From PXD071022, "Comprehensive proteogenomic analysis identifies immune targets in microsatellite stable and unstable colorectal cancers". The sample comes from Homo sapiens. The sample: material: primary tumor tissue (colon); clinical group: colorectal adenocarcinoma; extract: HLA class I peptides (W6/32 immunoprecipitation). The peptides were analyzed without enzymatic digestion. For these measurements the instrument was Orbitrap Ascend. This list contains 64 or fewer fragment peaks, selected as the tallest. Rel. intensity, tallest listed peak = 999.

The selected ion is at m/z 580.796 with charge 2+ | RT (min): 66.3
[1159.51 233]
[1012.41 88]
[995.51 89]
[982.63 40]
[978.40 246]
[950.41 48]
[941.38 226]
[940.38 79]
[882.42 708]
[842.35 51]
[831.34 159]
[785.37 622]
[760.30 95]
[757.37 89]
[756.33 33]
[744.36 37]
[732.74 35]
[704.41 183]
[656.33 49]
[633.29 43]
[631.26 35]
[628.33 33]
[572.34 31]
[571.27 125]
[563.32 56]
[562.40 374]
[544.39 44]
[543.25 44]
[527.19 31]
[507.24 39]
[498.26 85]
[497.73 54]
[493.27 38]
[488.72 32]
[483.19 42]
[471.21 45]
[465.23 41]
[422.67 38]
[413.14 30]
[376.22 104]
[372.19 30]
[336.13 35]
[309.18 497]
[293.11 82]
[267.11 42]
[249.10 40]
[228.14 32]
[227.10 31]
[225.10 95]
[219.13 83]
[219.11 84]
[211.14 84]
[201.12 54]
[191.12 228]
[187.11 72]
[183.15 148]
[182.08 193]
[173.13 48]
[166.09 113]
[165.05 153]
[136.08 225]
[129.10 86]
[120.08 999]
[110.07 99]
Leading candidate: HRAQYEPLF - 95%
PTMs: none | Calculated mass: 1159.5774 Da | Backbone bonds with an ion: 5 of 8 | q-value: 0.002 | Protein: Phosphatidylinositol 4,5-bisphosphate 3-kinase catalytic subunit delta isoform (PIK3CD, O00329) | Location: 51-59 | Taxon: Homo sapiens | Residues the ladder does not order: H1-Q4
Explained peaks:
[1159.51 233] [?]
[1012.41 88] [?]
[995.51 89] [b8]
[982.63 40] [?]
[978.40 246] [?]
[950.41 48] [?]
[941.38 226] [?]
[940.38 79] [?]
[882.42 708] [b7]
[842.35 51] [?]
[831.34 159] [?]
[785.37 622] [b6]
[760.30 95] [?]
[757.37 89] [a6]
[756.33 33] [?]
[744.36 37] [?]
[732.74 35] [?]
[704.41 183] [?]
[656.33 49] [b5]
[633.29 43] [?]
[631.26 35] [?]
[628.33 33] [a5]
[572.34 31] [?]
[571.27 125] [?]
[563.32 56] [?]
[562.40 374] [?]
[544.39 44] [?]
[543.25 44] [?]
[527.19 31] [?]
[507.24 39] [?]
[498.26 85] [b8^2]
[497.73 54] [?]
[493.27 38] [b4]
[488.72 32] [?]
[483.19 42] [?]
[471.21 45] [?]
[465.23 41] [?]
[422.67 38] [?]
[413.14 30] [?]
[376.22 104] [y3]
[372.19 30] [?]
[336.13 35] [?]
[309.18 497] [?]
[293.11 82] [?]
[267.11 42] [?]
[249.10 40] [?]
[228.14 32] [?]
[227.10 31] [?]
[225.10 95] [?]
[219.13 83] [?]
[219.11 84] [?]
[211.14 84] [?]
[201.12 54] [?]
[191.12 228] [?]
[187.11 72] [?]
[183.15 148] [?]
[182.08 193] [?]
[173.13 48] [?]
[166.09 113] [y1]
[165.05 153] [?]
[136.08 225] [imm. Y]
[129.10 86] [?]
[120.08 999] [imm. F]
[110.07 99] [imm. H]